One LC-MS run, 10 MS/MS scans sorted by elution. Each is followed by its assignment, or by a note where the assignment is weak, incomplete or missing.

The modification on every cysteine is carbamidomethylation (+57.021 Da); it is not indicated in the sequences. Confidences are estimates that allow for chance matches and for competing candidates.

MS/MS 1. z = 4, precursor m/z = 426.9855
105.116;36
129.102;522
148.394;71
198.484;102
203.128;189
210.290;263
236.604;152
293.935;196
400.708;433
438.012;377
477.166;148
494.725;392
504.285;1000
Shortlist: none found
Neutral mass: 1703.913 Da

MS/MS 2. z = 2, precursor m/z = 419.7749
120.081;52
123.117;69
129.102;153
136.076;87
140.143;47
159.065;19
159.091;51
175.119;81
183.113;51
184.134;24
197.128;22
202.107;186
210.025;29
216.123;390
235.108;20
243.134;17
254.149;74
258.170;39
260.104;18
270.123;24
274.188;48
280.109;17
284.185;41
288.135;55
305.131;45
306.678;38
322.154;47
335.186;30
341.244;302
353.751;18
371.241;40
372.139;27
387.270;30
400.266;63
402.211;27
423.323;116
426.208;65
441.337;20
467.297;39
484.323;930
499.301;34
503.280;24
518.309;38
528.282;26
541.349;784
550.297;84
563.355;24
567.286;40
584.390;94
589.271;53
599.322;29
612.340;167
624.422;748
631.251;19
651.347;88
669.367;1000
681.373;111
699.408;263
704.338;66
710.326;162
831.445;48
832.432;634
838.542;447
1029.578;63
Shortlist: unknown
Neutral mass: 837.535 Da

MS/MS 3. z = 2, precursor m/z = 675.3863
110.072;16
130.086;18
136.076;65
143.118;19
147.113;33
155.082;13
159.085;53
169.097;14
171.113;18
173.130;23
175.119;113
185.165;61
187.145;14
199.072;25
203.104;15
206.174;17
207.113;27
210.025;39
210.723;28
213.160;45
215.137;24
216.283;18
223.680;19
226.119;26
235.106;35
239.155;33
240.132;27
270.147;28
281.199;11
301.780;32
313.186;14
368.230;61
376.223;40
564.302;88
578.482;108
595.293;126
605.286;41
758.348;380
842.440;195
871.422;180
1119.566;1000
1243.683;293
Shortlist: no peptide assigned
Neutral mass: 1348.758 Da

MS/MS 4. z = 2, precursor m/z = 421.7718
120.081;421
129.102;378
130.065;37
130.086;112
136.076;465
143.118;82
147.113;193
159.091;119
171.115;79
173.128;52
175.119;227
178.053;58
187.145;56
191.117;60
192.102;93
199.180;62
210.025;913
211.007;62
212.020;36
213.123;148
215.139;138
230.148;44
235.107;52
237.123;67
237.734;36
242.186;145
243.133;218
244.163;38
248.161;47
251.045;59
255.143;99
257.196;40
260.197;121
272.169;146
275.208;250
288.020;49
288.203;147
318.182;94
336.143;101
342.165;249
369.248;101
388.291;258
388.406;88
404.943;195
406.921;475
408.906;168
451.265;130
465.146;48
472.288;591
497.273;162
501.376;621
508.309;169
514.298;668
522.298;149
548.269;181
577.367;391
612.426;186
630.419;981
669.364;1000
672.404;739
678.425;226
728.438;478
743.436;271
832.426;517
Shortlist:
1. [Acetyl]-GILEKIK, speculative
2. [Acetyl]-GIELKIK, speculative
These differ by one swap of neighbours.
Neutral mass: 841.529 Da
Ion assignments (first sequence): 630.419 = y5, 129.102 = y1-H2O, 388.291 = y3, 147.113 = y1, 213.123 = b2, 242.186 = y2-H2O, 260.197 = y2, 130.086 = y1-NH3

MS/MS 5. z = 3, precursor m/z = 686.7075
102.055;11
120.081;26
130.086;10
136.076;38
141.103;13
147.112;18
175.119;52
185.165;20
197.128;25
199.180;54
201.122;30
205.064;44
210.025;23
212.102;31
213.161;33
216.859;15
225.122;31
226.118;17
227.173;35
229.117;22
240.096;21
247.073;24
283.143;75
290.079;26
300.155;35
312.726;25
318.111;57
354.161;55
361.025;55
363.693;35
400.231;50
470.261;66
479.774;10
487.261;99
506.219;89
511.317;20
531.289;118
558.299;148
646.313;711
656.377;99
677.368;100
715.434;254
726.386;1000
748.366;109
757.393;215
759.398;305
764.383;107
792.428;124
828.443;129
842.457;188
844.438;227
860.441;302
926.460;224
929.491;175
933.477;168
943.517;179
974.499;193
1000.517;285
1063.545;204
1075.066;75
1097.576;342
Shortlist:
1. LLATLQHNLAAADPAASPQR, tentative
Neutral mass: 2057.101 Da
Ion assignments: 726.386 = y7, 558.299 = y5, 487.261 = y4, 199.180 = a2, 175.119 = y1, 400.231 = y3, 363.693 = y7++, 227.173 = b2

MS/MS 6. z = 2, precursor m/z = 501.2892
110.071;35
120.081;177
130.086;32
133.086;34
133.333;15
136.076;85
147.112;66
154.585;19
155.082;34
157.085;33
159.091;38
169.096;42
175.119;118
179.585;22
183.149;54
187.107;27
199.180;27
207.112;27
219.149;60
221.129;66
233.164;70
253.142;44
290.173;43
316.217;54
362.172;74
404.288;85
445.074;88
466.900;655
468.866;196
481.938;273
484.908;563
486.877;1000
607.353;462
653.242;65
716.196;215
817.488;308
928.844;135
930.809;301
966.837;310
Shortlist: unknown
Neutral mass: 1000.564 Da

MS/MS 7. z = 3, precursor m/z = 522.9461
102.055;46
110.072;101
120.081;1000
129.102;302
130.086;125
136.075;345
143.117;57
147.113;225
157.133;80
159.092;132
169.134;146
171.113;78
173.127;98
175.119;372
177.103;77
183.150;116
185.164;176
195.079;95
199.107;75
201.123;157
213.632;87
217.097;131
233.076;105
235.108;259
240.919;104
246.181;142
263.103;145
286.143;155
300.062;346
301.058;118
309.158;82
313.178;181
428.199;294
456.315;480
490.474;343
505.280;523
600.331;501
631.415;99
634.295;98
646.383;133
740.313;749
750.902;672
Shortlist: no confident match
Neutral mass: 1565.816 Da

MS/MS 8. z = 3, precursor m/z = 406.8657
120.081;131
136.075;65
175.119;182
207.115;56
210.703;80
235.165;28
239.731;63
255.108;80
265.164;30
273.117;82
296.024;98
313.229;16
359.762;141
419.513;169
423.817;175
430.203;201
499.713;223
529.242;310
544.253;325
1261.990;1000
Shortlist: unassigned
Neutral mass: 1217.575 Da

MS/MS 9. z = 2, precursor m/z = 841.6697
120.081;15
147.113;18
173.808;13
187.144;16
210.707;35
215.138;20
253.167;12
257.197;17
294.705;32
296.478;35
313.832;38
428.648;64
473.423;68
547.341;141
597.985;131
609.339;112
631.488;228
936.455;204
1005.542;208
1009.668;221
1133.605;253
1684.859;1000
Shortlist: unknown
Neutral mass: 1681.325 Da

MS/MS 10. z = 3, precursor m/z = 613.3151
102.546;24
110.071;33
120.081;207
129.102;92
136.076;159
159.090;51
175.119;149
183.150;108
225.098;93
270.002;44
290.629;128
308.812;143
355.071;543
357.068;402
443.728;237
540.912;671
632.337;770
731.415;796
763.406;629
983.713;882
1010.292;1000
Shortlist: unassigned
Neutral mass: 1836.923 Da

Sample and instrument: Sample: Chlamydomonas reinhardtii. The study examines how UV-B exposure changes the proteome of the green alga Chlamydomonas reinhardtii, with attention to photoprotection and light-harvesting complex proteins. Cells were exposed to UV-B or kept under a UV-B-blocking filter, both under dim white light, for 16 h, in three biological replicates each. The sample: material: cells, membrane-enriched pellet; treatment: UV-B; time: 16 h; medium: High Salt Medium. Cleaved with trypsin. Instrument of acquisition: Q Exactive HF.